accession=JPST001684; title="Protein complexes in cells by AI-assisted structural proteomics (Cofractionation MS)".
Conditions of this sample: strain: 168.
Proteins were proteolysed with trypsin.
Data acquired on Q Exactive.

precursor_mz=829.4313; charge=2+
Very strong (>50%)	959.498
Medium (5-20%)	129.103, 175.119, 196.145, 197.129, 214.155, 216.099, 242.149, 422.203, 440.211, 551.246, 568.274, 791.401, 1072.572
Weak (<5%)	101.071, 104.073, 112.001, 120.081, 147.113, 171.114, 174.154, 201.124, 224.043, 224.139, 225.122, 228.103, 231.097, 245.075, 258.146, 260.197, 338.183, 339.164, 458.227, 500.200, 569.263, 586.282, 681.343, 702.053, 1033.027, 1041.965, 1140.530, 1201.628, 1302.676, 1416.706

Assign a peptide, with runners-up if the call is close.
QLNTEIPAPVQYER, very strong, 99%

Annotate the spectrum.
101.07 is a1, 175.12 is y1, 197.13 is int PV, 214.16 is a2, 216.10 is int NT, 224.14 is b2-H2O, 225.12 is b2-NH3, 231.10 is int TE, 242.15 is b2, 338.18 is b3-H2O, 339.16 is b3-NH3, 440.21 is b4-NH3, 458.23 is int LNTE, 568.27 is b5-H2O, 569.26 is b5-NH3, 586.28 is b5, 681.34 is b6-H2O, 791.40 is y6, 959.50 is y8, 1072.57 is y9, 1201.63 is y10, 1302.68 is y11, 1416.71 is y12

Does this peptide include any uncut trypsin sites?
Count: 0.

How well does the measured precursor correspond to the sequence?
The calculated m/z equals 829.4308; accordingly, the error equals +0.6 ppm.

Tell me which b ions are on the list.
b2 and b5.

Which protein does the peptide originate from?
NADPH dehydrogenase (namA, P54550), residues 323 to 336.